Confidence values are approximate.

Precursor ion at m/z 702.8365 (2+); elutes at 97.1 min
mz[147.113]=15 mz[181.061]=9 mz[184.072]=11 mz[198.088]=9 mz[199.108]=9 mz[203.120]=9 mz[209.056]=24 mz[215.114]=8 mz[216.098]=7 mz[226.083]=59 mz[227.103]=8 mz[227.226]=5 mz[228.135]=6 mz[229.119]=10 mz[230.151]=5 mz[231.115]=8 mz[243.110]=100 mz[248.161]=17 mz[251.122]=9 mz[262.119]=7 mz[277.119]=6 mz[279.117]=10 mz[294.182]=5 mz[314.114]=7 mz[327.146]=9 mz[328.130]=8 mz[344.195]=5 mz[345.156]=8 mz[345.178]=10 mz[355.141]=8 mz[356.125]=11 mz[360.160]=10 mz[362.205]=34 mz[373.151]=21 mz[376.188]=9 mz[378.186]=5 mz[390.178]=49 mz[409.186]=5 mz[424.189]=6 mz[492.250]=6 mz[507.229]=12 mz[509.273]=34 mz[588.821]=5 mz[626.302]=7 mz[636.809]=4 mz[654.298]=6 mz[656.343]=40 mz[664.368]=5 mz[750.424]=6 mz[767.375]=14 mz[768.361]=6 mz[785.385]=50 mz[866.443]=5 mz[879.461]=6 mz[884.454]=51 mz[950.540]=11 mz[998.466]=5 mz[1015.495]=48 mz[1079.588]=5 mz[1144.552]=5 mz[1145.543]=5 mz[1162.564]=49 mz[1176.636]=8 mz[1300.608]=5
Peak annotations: 147.11 y1, 198.09 int. NT-H2O, 215.11 a2, 216.10 int. NT, 226.08 b2-NH3, 229.12 int. VE, 230.15 y2-H2O, 231.12 int. MV, 243.11 b2, 248.16 y2, 251.12 int. FM-CO, 262.12 int. FN, 277.12 int. EF, 279.12 int. FM, 344.20 y3-H2O, 345.18 y3-NH3, 360.16 int. MVE, 362.21 y3, 373.15 b3-NH3, 376.19 int. VEF, 378.19 int. FMV, 390.18 b3, 409.19 int. FFN, 424.19 int. EFF, 492.25 y4-NH3, 507.23 int. FMVE, 509.27 y4, 636.81 y10-H2O++, 656.34 y5, 767.38 y6-H2O, 768.36 y6-NH3, 785.39 y6, 866.44 y7-H2O, 884.45 y7, 998.47 y8-NH3, 1015.50 y8, 1144.55 y9-H2O, 1145.54 y9-NH3, 1162.56 y9
Best match: NQFMVEFFNTK
ID confidence: near certain, 99%
PTMs: none | Molecular formula: C65H93N15O18S | Calculated mass: 1403.6544 Da | Precursor error: +2.9 ppm | Explained intensity: 79%

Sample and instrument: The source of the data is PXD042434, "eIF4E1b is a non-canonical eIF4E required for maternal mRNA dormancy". This sample is of Danio rerio origin. Enzymatic digestion was performed using trypsin. Fragmentation method: HCD.